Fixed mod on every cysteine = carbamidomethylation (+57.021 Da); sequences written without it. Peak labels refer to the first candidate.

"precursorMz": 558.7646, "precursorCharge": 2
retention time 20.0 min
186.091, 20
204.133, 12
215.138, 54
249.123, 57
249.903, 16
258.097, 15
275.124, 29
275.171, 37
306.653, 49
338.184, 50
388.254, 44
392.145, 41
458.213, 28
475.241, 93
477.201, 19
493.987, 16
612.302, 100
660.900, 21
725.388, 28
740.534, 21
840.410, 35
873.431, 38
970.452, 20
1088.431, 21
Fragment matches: y2 +YR 338.18; y3 +H 475.24; y4 +H 612.30; y4 2+ 306.65; y5 +I 725.39; y6 +D 840.41; b3 +FED 392.15; y3-NH3 458.21; a2 249.12; internal HH 275.12
Call: FEDIHHYR
Match probability: 0.99
Modifications: none; Chemical formula: C51H69N15O14; Mass error: -0.2 ppm; Matched intensity: 59%; Bond coverage: 5 of 7; From protein: GTPase KRas (KRAS, P01116); Observed mass: 1115.515 Da; Residues the ladder does not order: F1-E2, Y7-R8

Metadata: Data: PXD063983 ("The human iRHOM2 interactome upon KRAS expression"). Sample from Homo sapiens. Conditions of this sample: material: cells (anti-HA immunoprecipitate); genotype: HA-iRhom2 wild type; treatment: KRAS G12V expression; medium: DMEM high glucose with 10% FBS; extract: anti-HA pull-down, on-bead tryptic digest. The enzyme used for digestion was trypsin. Tandem mass spectra were obtained on Q Exactive by means of HCD fragmentation.